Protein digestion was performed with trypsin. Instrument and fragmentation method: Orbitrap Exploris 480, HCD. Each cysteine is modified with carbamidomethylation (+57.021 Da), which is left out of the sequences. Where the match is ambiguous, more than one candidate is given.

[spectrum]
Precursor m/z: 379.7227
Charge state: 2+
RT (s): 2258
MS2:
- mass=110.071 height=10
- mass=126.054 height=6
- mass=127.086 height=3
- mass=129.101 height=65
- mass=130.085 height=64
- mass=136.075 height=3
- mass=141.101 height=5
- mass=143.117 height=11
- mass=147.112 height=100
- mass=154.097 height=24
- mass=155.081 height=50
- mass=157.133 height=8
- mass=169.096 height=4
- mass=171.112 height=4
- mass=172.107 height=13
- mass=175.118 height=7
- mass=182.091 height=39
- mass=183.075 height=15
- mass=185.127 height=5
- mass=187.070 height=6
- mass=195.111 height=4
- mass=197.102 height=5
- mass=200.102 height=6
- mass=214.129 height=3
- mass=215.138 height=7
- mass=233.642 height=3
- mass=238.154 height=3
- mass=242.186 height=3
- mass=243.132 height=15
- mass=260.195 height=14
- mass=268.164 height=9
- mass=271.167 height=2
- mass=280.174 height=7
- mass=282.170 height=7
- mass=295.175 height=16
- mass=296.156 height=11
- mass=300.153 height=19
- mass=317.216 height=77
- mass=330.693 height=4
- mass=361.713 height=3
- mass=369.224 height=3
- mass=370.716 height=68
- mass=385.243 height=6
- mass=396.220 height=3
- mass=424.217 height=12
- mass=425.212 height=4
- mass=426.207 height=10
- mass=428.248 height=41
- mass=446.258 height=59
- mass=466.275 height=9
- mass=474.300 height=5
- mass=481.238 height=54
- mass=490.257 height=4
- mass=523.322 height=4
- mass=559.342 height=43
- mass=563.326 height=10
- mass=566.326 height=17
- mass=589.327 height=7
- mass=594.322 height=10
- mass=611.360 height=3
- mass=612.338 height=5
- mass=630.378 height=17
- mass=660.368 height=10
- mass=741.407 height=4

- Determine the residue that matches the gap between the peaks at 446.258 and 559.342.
  Gap: 113.084 | Match: leucine or isoleucine (L/I) | Residue mass: 113.084

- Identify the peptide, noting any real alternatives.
  1. QALEGLK (99%)

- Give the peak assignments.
  129.101: y1-H2O; 130.085: y1-NH3; 143.117: int GL-CO; 147.112: y1; 157.133: int AL-CO; 171.112: int GL; 172.107: a2; 182.091: b2-H2O; 183.075: b2-NH3; 185.127: int AL; 187.070: int EG; 200.102: b2; 215.138: int LE-CO; 242.186: y2-H2O; 243.132: int LE; 260.195: y2; 271.167: y5-H2O++; 280.174: y5++; 295.175: b3-H2O; 296.156: b3-NH3; 300.153: int LEG; 317.216: y3; 370.716: p-H2O++; 424.217: b4-H2O; 428.248: y4-H2O; 446.258: y4; 481.238: b5-H2O; 559.342: y5; 594.322: b6-H2O; 630.378: y6

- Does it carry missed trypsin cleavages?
  Zero missed sites.

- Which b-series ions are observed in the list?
  b2.

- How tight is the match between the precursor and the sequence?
  Against the calculated m/z of 379.7240, the error is -3.4 ppm.

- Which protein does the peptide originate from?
  Small ribosomal subunit protein eS19 (RPS19, P39019), residues 105 to 111.